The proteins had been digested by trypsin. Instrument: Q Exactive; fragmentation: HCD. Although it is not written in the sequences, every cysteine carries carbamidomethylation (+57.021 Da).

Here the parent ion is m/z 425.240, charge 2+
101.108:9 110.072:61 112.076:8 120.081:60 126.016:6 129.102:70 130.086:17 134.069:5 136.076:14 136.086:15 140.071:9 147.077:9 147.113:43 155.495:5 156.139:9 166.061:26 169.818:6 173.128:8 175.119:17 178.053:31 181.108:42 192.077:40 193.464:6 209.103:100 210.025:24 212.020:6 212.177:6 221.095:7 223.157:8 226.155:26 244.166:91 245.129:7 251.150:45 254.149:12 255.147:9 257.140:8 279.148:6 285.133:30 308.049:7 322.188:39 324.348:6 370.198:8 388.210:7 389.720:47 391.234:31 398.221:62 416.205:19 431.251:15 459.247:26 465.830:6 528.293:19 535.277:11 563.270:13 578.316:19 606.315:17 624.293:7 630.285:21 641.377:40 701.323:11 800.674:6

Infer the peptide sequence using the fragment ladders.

Precursor m/z 425.240, charge 2+, neutral mass 848.465 Da.

y fragments, read from the C-terminus, starting with one water and one proton (19.018):
y1 147.113: +128.095 = K
y2 244.166: +97.053 = P
y3 391.234: +147.068 = F
y4 528.293: +137.059 = H
y5 641.377: +113.084 = L/I
What is left from the last y ion to MH+: 208.10 = perhaps A + H (order unknown)

Start at 1.007 (a proton) and follow the b series from the N-terminus:
b2 209.103: +208.096 = perhaps A + H (order unknown)
b3 322.188: +113.085 = L/I
b4 459.247: +137.059 = H
b5 606.315: +147.068 = F
(MH+ - H2O) less the final b ion: 225.15 = perhaps K + P (order unknown)

Sequence with mass gaps: <gap 208.096>LHFPK. L stands for leucine or isoleucine, which have the same mass.

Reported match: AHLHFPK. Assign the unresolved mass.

Gap 208.096 -> AH (208.096)
Whole peptide: calculated 848.466 Da, measured 848.465.

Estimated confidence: secure, 99%
Marked peaks:
m/z 209.103: b2
m/z 244.166: y2
m/z 129.102: y1-H2O
m/z 398.221: int. LHF
m/z 110.072: immonium H
m/z 120.081: immonium F
m/z 389.720: y6++
m/z 251.150: int. HL
m/z 147.113: y1
m/z 181.108: a2
m/z 641.377: y5
m/z 322.188: b3
m/z 391.234: y3
m/z 285.133: int. HF
m/z 459.247: b4
m/z 226.155: y2-H2O
m/z 528.293: y4
m/z 578.316: a5
m/z 606.315: b5
m/z 130.086: y1-NH3
m/z 431.251: a4
m/z 535.277: int. HLHF
m/z 101.108: immonium K
m/z 257.140: int. HF-CO
m/z 223.157: int. HL-CO
m/z 388.210: int. HLH
m/z 245.129: int. FP